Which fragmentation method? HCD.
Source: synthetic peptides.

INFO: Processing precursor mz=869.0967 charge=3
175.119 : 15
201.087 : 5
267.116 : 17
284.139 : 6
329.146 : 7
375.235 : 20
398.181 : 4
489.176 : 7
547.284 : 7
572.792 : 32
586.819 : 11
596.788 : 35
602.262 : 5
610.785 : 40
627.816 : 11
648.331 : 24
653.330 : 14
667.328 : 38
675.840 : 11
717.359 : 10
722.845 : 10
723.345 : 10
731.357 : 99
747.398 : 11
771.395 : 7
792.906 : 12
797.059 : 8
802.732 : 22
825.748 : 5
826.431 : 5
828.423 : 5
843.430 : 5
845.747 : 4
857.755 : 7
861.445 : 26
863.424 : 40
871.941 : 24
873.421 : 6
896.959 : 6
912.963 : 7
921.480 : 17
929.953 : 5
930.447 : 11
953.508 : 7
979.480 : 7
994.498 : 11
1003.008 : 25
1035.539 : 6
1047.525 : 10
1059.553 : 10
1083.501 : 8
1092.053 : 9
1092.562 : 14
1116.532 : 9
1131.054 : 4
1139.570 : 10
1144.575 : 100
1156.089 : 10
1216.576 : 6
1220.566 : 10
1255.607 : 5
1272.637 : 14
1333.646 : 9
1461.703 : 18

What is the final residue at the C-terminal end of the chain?
Arginine, R.

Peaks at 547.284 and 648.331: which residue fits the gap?
The gap equals 101.047 and corresponds to threonine (T), which has a residue mass of 101.048.

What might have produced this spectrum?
{"MYQNYLRNHLQPWNVTGDSIR": "99%"}

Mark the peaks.
y1 at 175.119 | y3 at 375.235 | y5 at 547.284 | y6 at 648.331 | y7 at 747.398 | y8 at 861.445 | y9 at 1047.525 | y10 at 1144.575 | y10(2+) at 572.792 | y11 at 1272.637 | y15(2+) at 896.959 | y16(2+) at 953.508 | y18(2+) at 1092.053 | y19(2+) at 1156.089 | b8 at 1083.501 | b9 at 1220.566 | b9(2+) at 610.785 | b10 at 1333.646 | b10(2+) at 667.328 | b11 at 1461.703 | b11(2+) at 731.357 | b14(2+) at 929.953 | b15(2+) at 979.480 | y8-18 at 843.430 | y11-17 at 1255.607 | y11-18(2+) at 627.816 | b11-17(2+) at 722.845 | a2 at 267.116 | p-17(3+) at 863.424 | int PW at 284.139 | int PWN at 398.181 | b11-17(2+) M+1 at 723.345 | b14(2+) M+1 at 930.447 | y18(2+) M+1 at 1092.562

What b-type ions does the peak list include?
b8, b9, b10, b11, b14 and b15.

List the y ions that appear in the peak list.
y1, y3, y5, y6, y7, y8, y9, y10, y11, y15, y16, y18 and y19.